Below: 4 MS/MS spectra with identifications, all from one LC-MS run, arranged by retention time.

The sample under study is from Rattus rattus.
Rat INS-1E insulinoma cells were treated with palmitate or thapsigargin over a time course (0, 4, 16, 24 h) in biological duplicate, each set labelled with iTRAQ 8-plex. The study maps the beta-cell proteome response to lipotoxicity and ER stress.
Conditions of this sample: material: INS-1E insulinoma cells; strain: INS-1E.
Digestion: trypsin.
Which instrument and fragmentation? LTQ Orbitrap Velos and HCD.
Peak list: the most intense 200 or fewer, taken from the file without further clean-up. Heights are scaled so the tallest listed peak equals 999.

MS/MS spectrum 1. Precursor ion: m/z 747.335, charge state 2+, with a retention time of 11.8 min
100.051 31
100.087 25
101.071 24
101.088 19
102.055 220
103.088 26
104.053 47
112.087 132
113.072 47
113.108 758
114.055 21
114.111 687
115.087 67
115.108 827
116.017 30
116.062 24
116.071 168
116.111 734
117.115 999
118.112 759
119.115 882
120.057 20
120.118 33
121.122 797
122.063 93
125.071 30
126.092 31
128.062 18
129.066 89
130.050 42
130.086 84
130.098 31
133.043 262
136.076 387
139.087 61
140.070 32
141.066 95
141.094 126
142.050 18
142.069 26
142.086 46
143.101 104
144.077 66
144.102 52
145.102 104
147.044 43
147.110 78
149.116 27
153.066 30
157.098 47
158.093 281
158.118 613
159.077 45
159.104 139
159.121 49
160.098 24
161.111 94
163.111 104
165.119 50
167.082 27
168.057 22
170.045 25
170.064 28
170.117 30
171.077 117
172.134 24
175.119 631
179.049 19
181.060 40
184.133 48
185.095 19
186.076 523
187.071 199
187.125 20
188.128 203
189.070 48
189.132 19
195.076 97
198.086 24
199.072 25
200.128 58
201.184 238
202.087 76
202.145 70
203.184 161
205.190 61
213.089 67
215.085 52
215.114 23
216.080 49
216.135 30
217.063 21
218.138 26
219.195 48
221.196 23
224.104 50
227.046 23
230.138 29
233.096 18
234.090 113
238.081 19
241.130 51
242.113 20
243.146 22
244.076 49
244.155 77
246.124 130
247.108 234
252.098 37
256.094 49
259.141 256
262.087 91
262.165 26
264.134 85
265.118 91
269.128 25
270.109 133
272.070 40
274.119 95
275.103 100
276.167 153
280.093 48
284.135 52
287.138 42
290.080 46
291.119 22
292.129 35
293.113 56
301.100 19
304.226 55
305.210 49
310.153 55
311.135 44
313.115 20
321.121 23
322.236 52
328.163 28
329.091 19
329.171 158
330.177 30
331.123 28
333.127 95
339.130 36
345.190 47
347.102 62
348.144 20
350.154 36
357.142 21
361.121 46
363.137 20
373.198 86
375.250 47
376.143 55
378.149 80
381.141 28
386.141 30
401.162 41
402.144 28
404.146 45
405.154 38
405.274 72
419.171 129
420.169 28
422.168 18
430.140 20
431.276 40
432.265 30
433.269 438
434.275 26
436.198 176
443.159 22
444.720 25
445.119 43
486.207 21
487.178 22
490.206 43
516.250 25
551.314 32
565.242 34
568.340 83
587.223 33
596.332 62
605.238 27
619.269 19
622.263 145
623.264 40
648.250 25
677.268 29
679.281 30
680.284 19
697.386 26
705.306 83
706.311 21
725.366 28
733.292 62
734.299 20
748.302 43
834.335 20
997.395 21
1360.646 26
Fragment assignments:
101.071 → Q immonium
102.055 → E immonium
104.053 → M immonium
112.087 → R-17 immonium
113.108 → tag reporter
114.111 → tag reporter
115.108 → tag reporter
116.111 → tag reporter
117.115 → tag reporter
118.112 → tag reporter
119.115 → tag reporter
120.118 → tag reporter
121.122 → tag reporter
133.043 → C(cam) immonium
136.076 → Y immonium
158.093 → y1-17
175.119 → y1
259.141 → y2-17
274.119 → y4-18^2
276.167 → y2
305.210 → intact tag
329.091 → int(GEC(cam)-18)
347.102 → int(GEC(cam))
376.143 → y6-18^2
405.274 → a1
419.171 → y3-17
420.169 → y3-17 M+1
433.269 → b1
434.275 → b1 M+1
436.198 → y3
565.242 → y4
568.340 → a2
596.332 → b2
605.238 → y5-17
622.263 → y5
623.264 → y5 M+1
697.386 → a3
705.306 → y6-64
706.311 → y6-64 M+1
834.335 → y7-64
997.395 → y8-64
Sequence: (itraq8)-QYEM(ox)GEC(cam)TR - 0.99

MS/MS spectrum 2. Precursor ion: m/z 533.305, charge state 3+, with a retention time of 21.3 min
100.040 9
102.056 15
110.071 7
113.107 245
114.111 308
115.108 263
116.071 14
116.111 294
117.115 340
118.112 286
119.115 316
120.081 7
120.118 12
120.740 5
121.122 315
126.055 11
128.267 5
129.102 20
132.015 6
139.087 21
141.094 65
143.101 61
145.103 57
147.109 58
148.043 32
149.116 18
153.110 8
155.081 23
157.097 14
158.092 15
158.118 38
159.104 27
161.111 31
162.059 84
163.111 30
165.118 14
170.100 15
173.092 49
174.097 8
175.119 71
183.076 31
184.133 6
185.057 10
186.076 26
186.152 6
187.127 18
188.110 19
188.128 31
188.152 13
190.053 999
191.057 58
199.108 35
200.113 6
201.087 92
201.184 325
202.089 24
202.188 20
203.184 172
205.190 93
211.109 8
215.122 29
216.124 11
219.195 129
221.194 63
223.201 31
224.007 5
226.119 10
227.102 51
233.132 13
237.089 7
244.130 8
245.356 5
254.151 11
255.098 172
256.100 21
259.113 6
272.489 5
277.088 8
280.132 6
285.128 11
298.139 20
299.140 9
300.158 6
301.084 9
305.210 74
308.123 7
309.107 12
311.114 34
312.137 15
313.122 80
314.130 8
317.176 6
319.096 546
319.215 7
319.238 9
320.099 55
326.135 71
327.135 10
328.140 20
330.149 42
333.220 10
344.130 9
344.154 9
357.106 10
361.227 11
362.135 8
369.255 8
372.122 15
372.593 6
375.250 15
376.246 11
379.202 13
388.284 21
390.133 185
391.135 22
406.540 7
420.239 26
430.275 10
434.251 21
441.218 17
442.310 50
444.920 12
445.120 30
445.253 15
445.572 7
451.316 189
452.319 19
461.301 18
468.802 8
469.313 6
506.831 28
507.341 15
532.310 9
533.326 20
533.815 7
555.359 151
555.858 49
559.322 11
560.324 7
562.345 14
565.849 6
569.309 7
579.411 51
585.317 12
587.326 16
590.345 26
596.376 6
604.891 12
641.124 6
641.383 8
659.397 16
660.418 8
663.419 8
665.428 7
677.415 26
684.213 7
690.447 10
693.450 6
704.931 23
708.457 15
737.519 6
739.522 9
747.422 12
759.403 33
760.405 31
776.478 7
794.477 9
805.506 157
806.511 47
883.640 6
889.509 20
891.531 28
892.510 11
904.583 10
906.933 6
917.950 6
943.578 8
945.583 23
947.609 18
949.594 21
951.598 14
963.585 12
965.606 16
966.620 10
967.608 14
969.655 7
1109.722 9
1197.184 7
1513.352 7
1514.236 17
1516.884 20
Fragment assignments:
102.056 → E immonium
113.107 → tag reporter
114.111 → tag reporter
115.108 → tag reporter
116.111 → tag reporter
117.115 → tag reporter
118.112 → tag reporter
119.115 → tag reporter
120.118 → tag reporter
121.122 → tag reporter
162.059 → a1
173.092 → int(EA-28)
174.097 → int(EA-28) M+1
183.076 → int(EA-18)
190.053 → b1
191.057 → b1 M+1
199.108 → int(PE-28)
200.113 → int(PE-28) M+1
201.087 → int(EA)
202.089 → int(EA) M+1
227.102 → int(PE)
255.098 → b2-64
256.100 → b2-64 M+1
300.158 → int(EAV)
301.084 → b2-18
305.210 → intact tag
319.096 → b2
320.099 → b2 M+1
326.135 → b3-64
327.135 → b3-64 M+1
362.135 → a3
372.122 → b3-18
390.133 → b3
391.135 → b3 M+1
442.310 → y2^2
451.316 → y1
452.319 → y1 M+1
506.831 → y3^2
507.341 → y3^2 M+1
555.359 → y4^2
555.858 → y4^2 M+1
562.345 → int(EK(itraq8))
596.376 → y5-17^2
604.891 → y5^2
641.383 → int(PEK(itraq8)-18)
659.397 → int(PEK(itraq8))
704.931 → y7^2
1109.722 → y4
Sequence: (ac)-M(ox)EAVPEK(itraq8)K(itraq8) - 0.99

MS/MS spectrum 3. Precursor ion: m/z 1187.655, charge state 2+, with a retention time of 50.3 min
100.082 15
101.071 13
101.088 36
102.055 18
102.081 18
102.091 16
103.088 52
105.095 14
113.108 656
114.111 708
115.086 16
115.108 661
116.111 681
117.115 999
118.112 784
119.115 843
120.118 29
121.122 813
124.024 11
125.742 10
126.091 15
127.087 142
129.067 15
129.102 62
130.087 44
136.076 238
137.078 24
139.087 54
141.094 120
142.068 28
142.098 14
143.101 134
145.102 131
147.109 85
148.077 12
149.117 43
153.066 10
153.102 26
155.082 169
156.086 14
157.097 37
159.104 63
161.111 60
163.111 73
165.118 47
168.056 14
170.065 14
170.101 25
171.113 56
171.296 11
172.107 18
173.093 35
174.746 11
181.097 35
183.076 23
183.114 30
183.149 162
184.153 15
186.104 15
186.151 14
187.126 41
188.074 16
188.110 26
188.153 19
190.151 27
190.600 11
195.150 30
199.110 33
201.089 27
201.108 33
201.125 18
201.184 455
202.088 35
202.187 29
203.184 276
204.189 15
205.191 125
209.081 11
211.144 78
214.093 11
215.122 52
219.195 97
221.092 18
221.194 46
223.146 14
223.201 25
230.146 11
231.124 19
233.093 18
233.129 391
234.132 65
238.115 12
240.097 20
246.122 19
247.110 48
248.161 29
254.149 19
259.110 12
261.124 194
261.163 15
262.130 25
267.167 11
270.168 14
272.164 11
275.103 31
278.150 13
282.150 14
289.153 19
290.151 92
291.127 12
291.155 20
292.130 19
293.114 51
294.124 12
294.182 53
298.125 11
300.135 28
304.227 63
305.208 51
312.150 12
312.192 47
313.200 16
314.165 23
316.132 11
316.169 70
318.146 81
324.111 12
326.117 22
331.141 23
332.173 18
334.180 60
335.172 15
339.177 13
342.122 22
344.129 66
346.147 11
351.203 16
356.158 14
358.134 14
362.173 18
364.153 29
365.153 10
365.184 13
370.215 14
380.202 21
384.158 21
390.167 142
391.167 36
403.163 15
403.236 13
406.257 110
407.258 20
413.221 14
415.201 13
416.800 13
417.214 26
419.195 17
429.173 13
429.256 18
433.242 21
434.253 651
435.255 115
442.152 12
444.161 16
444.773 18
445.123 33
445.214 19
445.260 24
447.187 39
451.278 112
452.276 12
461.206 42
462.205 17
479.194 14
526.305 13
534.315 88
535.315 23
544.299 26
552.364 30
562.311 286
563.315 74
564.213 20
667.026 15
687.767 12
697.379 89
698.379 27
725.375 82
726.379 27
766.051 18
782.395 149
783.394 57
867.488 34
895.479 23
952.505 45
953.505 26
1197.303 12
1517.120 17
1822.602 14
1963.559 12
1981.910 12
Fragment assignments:
101.071 → Q immonium
102.055 → E immonium
113.108 → tag reporter
114.111 → tag reporter
115.108 → tag reporter
116.111 → tag reporter
117.115 → tag reporter
118.112 → tag reporter
119.115 → tag reporter
120.118 → tag reporter
121.122 → tag reporter
136.076 → Y immonium
137.078 → Y immonium M+1
254.149 → int(AVT-18)
272.164 → int(AVT)
294.182 → int(TPL-18)
305.208 → intact tag
312.192 → int(TPL)
313.200 → int(TPL) M+1
318.146 → int(GPY)
334.180 → int(YGL)
364.153 → int(YEA)
365.153 → int(YEA) M+1
390.167 → int(PYE)
391.167 → int(PYE) M+1
406.257 → a1
407.258 → a1 M+1
434.253 → b1
435.255 → b1 M+1
447.187 → int(GPYE)
461.206 → int(PYEA)
462.205 → int(PYEA) M+1
534.315 → a2
535.315 → a2 M+1
544.299 → b2-18
552.364 → y2
562.311 → b2
563.315 → b2 M+1
697.379 → a3
698.379 → a3 M+1
725.375 → b3
726.379 → b3 M+1
782.395 → b4
783.394 → b4 M+1
867.488 → a5
895.479 → b5
952.505 → b6
953.505 → b6 M+1
Sequence: (itraq8)-EQYGLGPYEAVTPLTK(itraq8) - 0.90

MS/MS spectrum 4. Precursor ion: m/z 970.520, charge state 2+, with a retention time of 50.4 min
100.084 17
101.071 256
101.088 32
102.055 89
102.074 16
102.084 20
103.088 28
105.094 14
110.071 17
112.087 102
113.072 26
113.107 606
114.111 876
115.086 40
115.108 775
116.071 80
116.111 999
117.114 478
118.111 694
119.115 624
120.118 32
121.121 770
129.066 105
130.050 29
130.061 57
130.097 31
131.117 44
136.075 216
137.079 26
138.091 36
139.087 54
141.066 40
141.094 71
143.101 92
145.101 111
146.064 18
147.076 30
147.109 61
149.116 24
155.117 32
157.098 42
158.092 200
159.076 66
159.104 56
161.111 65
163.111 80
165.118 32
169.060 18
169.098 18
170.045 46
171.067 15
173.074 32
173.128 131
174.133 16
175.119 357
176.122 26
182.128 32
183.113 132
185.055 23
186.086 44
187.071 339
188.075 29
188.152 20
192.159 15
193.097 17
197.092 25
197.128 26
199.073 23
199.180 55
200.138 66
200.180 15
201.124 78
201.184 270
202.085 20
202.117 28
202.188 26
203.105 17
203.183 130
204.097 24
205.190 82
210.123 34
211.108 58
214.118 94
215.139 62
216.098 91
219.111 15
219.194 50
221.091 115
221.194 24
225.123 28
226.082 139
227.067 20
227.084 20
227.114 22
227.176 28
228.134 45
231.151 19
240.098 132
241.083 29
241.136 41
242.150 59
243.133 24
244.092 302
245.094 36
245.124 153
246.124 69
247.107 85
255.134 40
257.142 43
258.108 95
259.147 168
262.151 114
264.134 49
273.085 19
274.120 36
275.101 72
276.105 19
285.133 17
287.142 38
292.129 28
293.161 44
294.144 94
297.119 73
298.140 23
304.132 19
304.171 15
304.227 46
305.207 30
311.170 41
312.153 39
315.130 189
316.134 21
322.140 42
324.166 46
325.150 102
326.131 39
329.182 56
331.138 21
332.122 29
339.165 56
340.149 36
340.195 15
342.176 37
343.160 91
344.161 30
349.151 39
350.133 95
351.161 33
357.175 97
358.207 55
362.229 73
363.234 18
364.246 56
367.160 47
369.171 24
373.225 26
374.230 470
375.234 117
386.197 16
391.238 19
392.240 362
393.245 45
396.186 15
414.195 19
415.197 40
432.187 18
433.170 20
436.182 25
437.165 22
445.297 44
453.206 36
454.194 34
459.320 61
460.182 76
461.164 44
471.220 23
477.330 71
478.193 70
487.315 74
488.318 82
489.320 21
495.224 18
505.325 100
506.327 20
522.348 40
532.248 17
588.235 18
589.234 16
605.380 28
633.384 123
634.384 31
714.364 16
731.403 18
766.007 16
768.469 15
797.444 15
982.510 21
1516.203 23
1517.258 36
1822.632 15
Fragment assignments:
101.071 → Q immonium
102.055 → E immonium
102.074 → Q immonium M+1
112.087 → R-17 immonium
113.107 → tag reporter
114.111 → tag reporter
115.108 → tag reporter
116.111 → tag reporter
117.114 → tag reporter
118.111 → tag reporter
119.115 → tag reporter
120.118 → tag reporter
121.121 → tag reporter
136.075 → Y immonium
137.079 → Y immonium M+1
158.092 → y1-17
175.119 → y1
176.122 → y1 M+1
245.124 → y2-17
262.151 → y2
297.119 → int(GEQ-18)
305.207 → intact tag
315.130 → int(GEQ)
316.134 → int(GEQ) M+1
325.150 → int(VNE-18)
332.122 → int(YGE-18)
339.165 → int(EQV-18)
342.176 → int(QVN)
343.160 → int(VNE)
344.161 → int(VNE) M+1
349.151 → int(QYG)
350.133 → int(YGE)
357.175 → int(EQV)
358.207 → y3-17
364.246 → a1
392.240 → b1
393.245 → b1 M+1
414.195 → int(GEQV)
471.220 → int(EQVN)
477.330 → a2
478.193 → int(QYGE)
487.315 → b2-18
488.318 → y4
489.320 → y4 M+1
505.325 → b2
506.327 → b2 M+1
605.380 → a3
633.384 → b3
634.384 → b3 M+1
731.403 → y6
982.510 → b6
Sequence: (itraq8)-SLQYGEQVNEILSR - 0.90